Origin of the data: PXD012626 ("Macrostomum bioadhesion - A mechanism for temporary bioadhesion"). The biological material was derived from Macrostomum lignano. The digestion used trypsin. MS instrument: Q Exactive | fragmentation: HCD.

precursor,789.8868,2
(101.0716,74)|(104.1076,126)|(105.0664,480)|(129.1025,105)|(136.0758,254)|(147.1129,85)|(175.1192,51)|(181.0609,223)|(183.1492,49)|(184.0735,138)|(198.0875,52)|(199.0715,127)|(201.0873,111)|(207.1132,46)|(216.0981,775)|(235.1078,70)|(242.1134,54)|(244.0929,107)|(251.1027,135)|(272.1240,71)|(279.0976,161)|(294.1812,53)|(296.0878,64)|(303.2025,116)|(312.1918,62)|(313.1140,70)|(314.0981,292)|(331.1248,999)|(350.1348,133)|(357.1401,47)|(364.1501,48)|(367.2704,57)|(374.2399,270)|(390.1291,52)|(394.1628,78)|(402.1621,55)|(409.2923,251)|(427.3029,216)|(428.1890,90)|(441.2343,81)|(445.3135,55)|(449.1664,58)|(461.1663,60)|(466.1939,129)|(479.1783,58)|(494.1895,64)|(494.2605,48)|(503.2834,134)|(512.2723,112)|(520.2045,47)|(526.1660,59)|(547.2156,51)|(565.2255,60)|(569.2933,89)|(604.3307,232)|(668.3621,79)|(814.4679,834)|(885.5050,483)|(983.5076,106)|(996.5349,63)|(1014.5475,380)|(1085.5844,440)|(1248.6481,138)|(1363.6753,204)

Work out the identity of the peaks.
101.0716	imm. Q
129.1025	y1-H2O
136.0758	imm. Y
147.1129	y1
198.0875	b2-H2O
199.0715	b2-NH3
201.0873	AE internal
207.1132	YA-CO internal
216.0981	b2
235.1078	YA internal
244.0929	QD internal
251.1027	DY-CO internal
272.1240	AEA internal
279.0976	DY internal
294.1812	PIT-H2O internal
303.2025	y3
312.1918	PIT internal
313.1140	b3-H2O
314.0981	b3-NH3
331.1248	b3
350.1348	DYA internal
364.1501	YAE internal
374.2399	y4
441.2343	PITE internal
466.1939	a4
479.1783	DYAE internal
494.1895	b4
503.2834	y5
512.2723	PITEA internal
547.2156	b5-H2O
565.2255	b5
569.2933	PITEAG internal
604.3307	y6
814.4679	y8
885.5050	y9
996.5349	y10-H2O
1014.5475	y10
1085.5844	y11
1248.6481	y12
1363.6753	y13

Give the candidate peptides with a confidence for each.
SQDYAEAPITEAGVK, 0.99

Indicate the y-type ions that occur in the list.
y1, y3, y4, y5, y6, y8, y9, y10, y11, y12 and y13.

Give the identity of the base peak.
m/z 331.1248 is due to b3, that is, the first 3 residues (SQD), charge 1+.